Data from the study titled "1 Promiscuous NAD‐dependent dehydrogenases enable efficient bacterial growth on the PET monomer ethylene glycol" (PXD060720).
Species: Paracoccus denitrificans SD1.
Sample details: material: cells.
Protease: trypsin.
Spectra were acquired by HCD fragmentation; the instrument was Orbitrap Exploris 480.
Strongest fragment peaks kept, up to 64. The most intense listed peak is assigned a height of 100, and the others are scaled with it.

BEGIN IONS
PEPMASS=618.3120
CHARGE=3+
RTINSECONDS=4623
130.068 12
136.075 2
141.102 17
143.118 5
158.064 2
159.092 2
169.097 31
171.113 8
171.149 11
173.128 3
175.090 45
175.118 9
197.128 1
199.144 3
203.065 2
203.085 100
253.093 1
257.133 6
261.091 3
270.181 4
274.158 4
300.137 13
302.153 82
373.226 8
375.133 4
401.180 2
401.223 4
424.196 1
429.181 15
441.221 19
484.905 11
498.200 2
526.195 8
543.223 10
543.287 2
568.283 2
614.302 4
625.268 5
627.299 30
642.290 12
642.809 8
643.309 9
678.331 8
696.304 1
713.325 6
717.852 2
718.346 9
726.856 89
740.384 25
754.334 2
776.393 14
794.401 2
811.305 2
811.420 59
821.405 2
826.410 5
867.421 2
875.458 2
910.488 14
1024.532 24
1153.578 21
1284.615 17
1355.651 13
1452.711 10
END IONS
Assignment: MAVVPAMENVALWHER (0.99)
Formula: C82H129N23O22S2; Explained intensity: 90%; Backbone bonds with an ion: 13 of 15; Protein match: Adenylosuccinate lyase (Pden_4463, A1BAI3); Residues the ladder does not order: M1-A2, H14-E15
Identified fragments: 175.118 = y1 | 441.221 = y3 | 627.299 = y4 | 740.384 = y5 | 811.420 = y6 | 910.488 = y7 | 1024.532 = y8 | 1153.578 = y9 | 1284.615 = y10 | 642.809 = y10++ | 1355.651 = y11 | 678.331 = y11++ | 1452.711 = y12 | 726.856 = y12++ | 776.393 = y13++ | 203.085 = b2 | 302.153 = b3 | 401.223 = b4 | 424.196 = y3-NH3 | 794.401 = y6-NH3 | 568.283 = y9-H2O++ | 717.852 = y12-H2O++ | 718.346 = y12-NH3++ | 175.090 = a2 | 274.158 = a3 | 373.226 = a4 | 141.102 = int PA-CO | 143.118 = int AV-CO | 169.097 = int PA | 171.113 = int AV | 171.149 = int VV-CO | 197.128 = int VP | 199.144 = int VV | 261.091 = int ME | 270.181 = int AVV | 300.137 = int PAM | 375.133 = int MEN | 429.181 = int PAME | 543.223 = int PAMEN | 642.290 = int PAMENV | 159.092 = imm W | 643.309 = y10++ isotope